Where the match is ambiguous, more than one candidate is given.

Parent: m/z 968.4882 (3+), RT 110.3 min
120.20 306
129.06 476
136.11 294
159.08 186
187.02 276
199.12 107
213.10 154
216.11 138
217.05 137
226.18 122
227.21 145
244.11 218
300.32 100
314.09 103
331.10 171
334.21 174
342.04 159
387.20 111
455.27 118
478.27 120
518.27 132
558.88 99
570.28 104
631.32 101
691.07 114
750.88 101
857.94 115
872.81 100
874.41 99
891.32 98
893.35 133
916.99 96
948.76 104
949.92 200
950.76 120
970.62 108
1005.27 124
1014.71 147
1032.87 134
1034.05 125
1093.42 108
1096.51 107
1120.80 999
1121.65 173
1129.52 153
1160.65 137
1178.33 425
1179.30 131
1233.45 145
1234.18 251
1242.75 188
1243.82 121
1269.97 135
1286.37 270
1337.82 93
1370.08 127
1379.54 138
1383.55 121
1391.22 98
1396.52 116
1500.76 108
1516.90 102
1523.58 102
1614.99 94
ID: DAFSQDPDELATLEEIKQELLLEEK - confident
Calculated monoisotopic mass: 2902.4335 Da
Precursor error: +3.2 ppm
Cleavages seen: 14 of 24
Source protein: RPA-interacting protein B (rpain-b, Q5M782)
Protein positions: 83-107
Order not fixed by the main ion series: D1-A2, S4-Q5, P7-D8, T12-L13, K17-L20, L22-E24
Ion assignments: Imm-F = 120.20, y1-H2O = 129.06, a2 = 159.08, b2 = 187.02, b3 = 334.21, y3-H2O = 387.20, y4 = 518.27, y5 = 631.32, y12 2+ = 750.88, y14 2+ = 857.94, y15 2+ = 893.35, y16 2+ = 949.92, b9 = 1005.27, y17 2+ = 1014.71, y19 2+ = 1120.80, y9 = 1129.52, y20 2+ = 1178.33, y10 = 1242.75, y10 13C = 1243.82, b24 2+ = 1379.54, y12 = 1500.76

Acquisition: organism=Xenopus laevis. Sample conditions: material: egg extract; extract: biotinylated H3.3 N-terminal tail peptide pull-down, streptavidin beads. Digested with trypsin. Instrument: Orbitrap Fusion; fragmentation: HCD. Expect fragment mass errors of up to 0.5 m/z.